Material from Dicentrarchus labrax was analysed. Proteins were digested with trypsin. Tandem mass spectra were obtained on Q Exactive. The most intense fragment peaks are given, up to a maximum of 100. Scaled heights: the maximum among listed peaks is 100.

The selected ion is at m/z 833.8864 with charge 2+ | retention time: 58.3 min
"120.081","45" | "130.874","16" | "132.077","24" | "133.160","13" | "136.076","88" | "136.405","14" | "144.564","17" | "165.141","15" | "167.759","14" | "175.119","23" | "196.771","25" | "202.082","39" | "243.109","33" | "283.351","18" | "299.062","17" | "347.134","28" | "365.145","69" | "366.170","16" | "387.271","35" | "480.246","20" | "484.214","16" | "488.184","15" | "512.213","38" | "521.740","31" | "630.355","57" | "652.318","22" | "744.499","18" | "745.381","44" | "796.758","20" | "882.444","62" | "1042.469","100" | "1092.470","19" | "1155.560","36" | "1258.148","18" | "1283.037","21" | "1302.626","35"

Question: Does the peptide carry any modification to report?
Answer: Yes, namely carbamidomethylation on C6.

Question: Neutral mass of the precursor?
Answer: Neutral mass: 1665.758 Da; formula: (m/z − 1.00728) × 2.

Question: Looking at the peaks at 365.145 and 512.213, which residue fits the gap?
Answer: It works out to 147.068, which fits phenylalanine (F) (residue mass 147.068).

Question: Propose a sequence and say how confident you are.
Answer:
  NSYFIC[+57.0215]HDQDVIR, 0.99

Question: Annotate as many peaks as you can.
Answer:
1042.469	y8
136.076	immonium Y
365.145	b3
882.444	y7
630.355	y5
120.081	immonium F
745.381	y6
202.082	b2
512.213	b4
1155.560	y9
387.271	y3
1302.626	y10
521.740	y8^2+
347.134	b3-H2O
175.119	y1